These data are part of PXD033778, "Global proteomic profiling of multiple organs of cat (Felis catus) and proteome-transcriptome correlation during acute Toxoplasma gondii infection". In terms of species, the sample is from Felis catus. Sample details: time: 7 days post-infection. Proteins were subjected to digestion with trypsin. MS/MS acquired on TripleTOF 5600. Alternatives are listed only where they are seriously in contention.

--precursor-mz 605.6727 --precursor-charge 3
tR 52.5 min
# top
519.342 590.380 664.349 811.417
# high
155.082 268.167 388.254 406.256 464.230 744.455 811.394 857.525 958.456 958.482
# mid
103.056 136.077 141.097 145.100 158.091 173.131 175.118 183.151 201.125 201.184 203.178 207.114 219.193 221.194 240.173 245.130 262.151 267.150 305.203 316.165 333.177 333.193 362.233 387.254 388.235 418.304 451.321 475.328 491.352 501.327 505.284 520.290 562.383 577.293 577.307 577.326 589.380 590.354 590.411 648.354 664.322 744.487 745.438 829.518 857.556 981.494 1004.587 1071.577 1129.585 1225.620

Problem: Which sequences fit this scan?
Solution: (+304.21)-TLAPGLFFSLMASR (almost certain)

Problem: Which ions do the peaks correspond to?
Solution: 175.118 = y1 | 262.151 = y2 | 333.193 = y3 | 464.230 = y4 | 577.307 = y5 | 664.349 = y6 | 811.417 = y7 | 958.482 = y8 | 1071.577 = y9 | 1225.620 = y11 | 406.256 = b1 | 519.342 = b2 | 590.380 = b3 | 744.455 = b5 | 857.525 = b6 | 158.091 = y1-NH3 | 316.165 = y3-NH3 | 501.327 = b2-H2O | 491.352 = a2 | 562.383 = a3 | 155.082 = PG internal | 201.125 = SL internal | 245.130 = LM internal | 268.167 = PGL internal

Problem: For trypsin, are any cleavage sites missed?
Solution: None present.

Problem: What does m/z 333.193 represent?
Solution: Assignment for m/z 333.193: y3, i.e. the last 3 residues (ASR), charge 1+.